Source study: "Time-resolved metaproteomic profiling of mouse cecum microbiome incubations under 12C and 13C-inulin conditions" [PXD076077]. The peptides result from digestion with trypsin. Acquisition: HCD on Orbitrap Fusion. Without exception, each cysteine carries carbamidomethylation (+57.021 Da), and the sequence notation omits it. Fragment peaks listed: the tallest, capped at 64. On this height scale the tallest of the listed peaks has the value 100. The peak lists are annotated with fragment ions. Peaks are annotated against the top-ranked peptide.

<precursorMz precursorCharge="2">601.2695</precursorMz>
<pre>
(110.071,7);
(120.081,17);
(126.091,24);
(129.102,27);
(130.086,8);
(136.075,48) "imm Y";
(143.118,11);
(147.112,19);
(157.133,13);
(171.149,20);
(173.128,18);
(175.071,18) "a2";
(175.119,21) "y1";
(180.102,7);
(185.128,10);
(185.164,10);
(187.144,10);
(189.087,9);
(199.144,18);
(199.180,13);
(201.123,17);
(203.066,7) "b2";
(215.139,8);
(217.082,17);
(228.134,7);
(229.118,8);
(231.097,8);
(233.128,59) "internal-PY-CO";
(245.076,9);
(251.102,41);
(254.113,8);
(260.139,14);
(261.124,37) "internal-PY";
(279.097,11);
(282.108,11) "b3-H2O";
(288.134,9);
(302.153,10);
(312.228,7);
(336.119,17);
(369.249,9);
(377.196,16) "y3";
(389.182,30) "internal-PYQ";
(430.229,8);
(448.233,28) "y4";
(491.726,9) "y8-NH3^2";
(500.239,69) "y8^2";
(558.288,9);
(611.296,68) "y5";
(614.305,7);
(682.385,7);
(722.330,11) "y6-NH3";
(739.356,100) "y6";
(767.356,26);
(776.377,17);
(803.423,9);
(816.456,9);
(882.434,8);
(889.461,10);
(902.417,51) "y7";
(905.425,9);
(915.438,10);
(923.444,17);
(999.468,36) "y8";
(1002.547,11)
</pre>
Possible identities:
1. DSPYQYAAMR | 99%
Calculated mass: 1200.5234 Da | Bonds covered: 7 of 9 | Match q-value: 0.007 | Neutral mass: 1200.524 Da